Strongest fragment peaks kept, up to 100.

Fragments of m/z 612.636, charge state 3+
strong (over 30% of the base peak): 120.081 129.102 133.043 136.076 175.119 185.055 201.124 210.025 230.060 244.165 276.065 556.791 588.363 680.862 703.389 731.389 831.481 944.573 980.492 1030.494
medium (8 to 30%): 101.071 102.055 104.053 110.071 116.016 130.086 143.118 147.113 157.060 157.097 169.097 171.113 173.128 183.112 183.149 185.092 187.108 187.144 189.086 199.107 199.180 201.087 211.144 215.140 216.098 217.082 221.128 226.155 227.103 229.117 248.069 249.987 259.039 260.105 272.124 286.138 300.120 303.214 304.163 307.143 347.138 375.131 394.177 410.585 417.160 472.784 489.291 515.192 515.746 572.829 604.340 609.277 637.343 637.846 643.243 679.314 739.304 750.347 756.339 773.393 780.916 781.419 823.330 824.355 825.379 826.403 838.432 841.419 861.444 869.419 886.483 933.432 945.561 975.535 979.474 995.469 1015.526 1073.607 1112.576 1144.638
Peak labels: 102.055 [imm. E], 133.043 [a1], 175.119 [y1], 248.069 [a2], 276.065 [b2], 303.214 [y2], 347.138 [a3], 375.131 [b3], 417.160 [internal-SEAE], 472.784 [y7++], 489.291 [y3], 572.829 [y9++], 588.363 [y4], 637.343 [y10++], 637.846 [y10++ M+1], 680.862 [y11++], 703.389 [y5], 731.389 [y12++], 780.916 [y13++], 781.419 [y13++ M+1], 831.481 [y6], 838.432 [y14++], 944.573 [y7], 1073.607 [y8], 1144.638 [y9]
Proposed peptide: C[Carbamidomethyl]DVTSEAEIKDVWKR
Confidence: 0.99
Mods: carbamidomethylation on C1
Calculated monoisotopic mass: 1834.8883 Da
Source protein: 15-hydroxyprostaglandin dehydrogenase [NAD(+)] (DPMN_112901, A0A9D4KH61)
Location: 63-77

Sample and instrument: The sample was sourced from Dreissena rostriformis bugensis. Conditions of this sample: material: digestive gland. Digest: trypsin. Acquired on Q Exactive HF-X.